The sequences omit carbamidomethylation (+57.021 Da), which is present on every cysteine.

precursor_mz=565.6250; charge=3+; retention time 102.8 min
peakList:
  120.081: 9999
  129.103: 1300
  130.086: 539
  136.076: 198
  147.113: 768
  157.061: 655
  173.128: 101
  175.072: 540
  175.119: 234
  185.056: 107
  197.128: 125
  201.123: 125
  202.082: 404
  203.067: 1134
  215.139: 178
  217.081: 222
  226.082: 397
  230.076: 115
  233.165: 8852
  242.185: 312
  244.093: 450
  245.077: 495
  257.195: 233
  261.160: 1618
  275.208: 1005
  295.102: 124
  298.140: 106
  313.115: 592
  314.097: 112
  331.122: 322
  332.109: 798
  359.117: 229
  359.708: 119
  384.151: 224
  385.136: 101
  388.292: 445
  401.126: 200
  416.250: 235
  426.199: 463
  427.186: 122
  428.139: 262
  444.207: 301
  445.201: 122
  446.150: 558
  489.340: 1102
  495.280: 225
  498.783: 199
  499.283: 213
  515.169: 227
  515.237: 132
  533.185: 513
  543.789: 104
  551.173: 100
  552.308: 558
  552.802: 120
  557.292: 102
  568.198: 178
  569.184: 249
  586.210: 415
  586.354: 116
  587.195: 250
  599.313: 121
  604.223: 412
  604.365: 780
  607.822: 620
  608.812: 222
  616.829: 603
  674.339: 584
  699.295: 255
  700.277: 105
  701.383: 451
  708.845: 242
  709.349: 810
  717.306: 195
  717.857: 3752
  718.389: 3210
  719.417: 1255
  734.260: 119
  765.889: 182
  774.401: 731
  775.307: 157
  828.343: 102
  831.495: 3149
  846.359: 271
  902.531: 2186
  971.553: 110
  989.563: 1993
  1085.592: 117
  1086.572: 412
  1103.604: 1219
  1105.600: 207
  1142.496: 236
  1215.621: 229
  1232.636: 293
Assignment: FLSDENSAINDTLKK
Certainty: high
Modifications: none; Theoretical neutral mass: 1693.8523 Da; Mass error: +0.5 ppm; Explained intensity: 81%; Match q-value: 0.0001; Precursor neutral mass: 1693.853 Da; Order taken from the database: none
Labelled peaks: 120.081: imm(F), 233.165: a2, 717.857: y13 2+, 831.495: y7, 902.531: y8, 989.563: y9, 261.160: b2, 129.103: y1-H2O, 1103.604: y10, 203.067: int SD, 489.340: y4, 275.208: y2, 709.349: y13-NH3 2+, 332.109: int SDE, 604.365: y5, 147.113: y1, 774.401: y14 2+, 607.822: y11-H2O 2+, 616.829: y11 2+, 313.115: int ENS-H2O, 674.339: y12 2+, 446.150: int SDEN, 552.308: y10 2+, 175.072: int SD-CO, 130.086: y1-NH3, 245.077: int DE, 701.383: y6-NH3, 244.093: int EN, 388.292: y3, 1086.572: y10-NH3, 202.082: int NS, 226.082: int EN-H2O, 331.122: int ENS, 242.185: int LK, 444.207: int INDT, 846.359: b8-H2O, 708.845: y13-H2O 2+, 416.250: y7 2+, 257.195: y2-H2O, 359.117: int DEN, 1215.621: y11-NH3, 495.280: y9 2+, 217.081: int DT, 215.139: int TL, 201.123: int LS, 197.128: int TL-H2O, 359.708: y6 2+, 1085.592: y10-H2O, 586.354: y5-H2O, 230.076: int ND, 314.097: int SDE-H2O, 971.553: y9-H2O, 185.056: int SD-H2O, 543.789: y10-NH3 2+, 173.128: int LS-CO

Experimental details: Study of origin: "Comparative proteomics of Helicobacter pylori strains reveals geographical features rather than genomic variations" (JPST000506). Sample details: organism: Helicobacter pylori. The protein sample was treated with trypsin for digestion.